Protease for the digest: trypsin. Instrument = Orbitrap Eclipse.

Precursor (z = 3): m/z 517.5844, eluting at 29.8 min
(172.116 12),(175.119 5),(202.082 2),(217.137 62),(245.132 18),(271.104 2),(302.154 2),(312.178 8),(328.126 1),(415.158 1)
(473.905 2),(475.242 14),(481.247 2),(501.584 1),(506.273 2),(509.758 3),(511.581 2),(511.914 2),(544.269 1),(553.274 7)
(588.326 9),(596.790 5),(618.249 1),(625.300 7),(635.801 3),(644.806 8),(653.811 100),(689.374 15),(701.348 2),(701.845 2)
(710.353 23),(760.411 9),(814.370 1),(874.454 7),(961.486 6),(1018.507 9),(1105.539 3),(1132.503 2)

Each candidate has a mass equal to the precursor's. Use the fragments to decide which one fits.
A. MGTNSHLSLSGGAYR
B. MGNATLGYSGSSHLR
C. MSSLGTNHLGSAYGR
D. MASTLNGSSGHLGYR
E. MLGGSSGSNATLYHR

E; MLGGSSGSNATLYHR. Matched b and y ions stand at 2 for A, 2 for B, 3 for C, 2 for D and 19 for E.

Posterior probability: 99%
Explained peaks:
175.119 → y1
202.082 → int. SN
217.137 → a2
245.132 → b2
302.154 → b3
312.178 → y2
473.905 → y14+++
475.242 → y3
481.247 → y8++
509.758 → y9++
511.581 → prec-H2O+++
511.914 → prec-NH3+++
544.269 → y10-H2O++
553.274 → y10++
588.326 → y4
596.790 → y11++
625.300 → y12++
644.806 → y13-H2O++
653.811 → y13++
689.374 → y5
701.348 → y14-H2O++
701.845 → y14-NH3++
710.353 → y14++
760.411 → y6
874.454 → y7
961.486 → y8
1018.507 → y9
1105.539 → y10